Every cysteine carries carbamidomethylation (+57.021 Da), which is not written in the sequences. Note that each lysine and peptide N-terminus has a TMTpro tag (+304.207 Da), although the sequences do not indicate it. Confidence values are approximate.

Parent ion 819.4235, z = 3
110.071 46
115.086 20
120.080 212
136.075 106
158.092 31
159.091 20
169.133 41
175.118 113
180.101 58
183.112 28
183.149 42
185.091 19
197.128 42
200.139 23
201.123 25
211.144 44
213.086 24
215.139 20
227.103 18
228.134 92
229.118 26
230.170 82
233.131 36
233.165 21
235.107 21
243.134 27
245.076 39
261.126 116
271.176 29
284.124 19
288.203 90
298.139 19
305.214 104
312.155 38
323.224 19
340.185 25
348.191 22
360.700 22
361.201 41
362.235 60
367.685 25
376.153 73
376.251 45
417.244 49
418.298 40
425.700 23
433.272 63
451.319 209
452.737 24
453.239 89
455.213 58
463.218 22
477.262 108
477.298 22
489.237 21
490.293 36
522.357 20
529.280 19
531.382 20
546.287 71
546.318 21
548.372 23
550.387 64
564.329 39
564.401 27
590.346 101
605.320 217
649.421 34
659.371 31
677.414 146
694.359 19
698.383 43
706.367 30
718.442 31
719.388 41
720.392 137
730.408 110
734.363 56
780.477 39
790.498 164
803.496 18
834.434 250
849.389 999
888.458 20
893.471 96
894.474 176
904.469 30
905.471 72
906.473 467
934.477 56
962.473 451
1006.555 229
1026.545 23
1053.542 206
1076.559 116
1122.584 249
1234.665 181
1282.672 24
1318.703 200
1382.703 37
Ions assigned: 175.118 (y1 +R); 288.203 (y2 +L); 417.244 (y3 +E); 546.287 (y4 +E); 659.371 (y5 +I); 730.408 (y6 +A); 893.471 (y7 +Y); 1006.555 (y8 +I); 1234.665 (y10 +LD); 362.235 (b1 +G); 433.272 (b2 +A); 490.293 (b3 +G); 605.320 (b4 +D); 734.363 (b5 +E); 849.389 (b6 +D); 962.473 (b7 +L); 158.092 (y1-17); 271.176 (y2-17); 706.367 (a5); 934.477 (a7); 348.191 (IYA internal); 376.153 (M[Oxidation]LD internal); 463.218 (DIYA internal); 489.237 (DLIM[Oxidation] internal); 136.075 (immonium Y); 305.214 (cleaved tag)
Candidates:
- GAGDEDLIM[Oxidation]LDIYAIEELR (almost certain, 99%)
Modifications: oxidation on M9
Chemical formula: C101[13C]7H175N23[15N]2O37S
Mass error: +0.4 ppm
Bonds covered: 16 of 18
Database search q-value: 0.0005
Protein: Alanine--tRNA ligase, cytoplasmic (Aars1, Q8BGQ7)
Position in protein: 456-474
Organism: Mus musculus

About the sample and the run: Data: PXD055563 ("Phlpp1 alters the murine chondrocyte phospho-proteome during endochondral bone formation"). Sample species: Mus musculus. Sample details: material: chondrocytes; extract: total protein (unenriched); fraction: 03. Digested with trypsin. Measured on Orbitrap Fusion Lumos.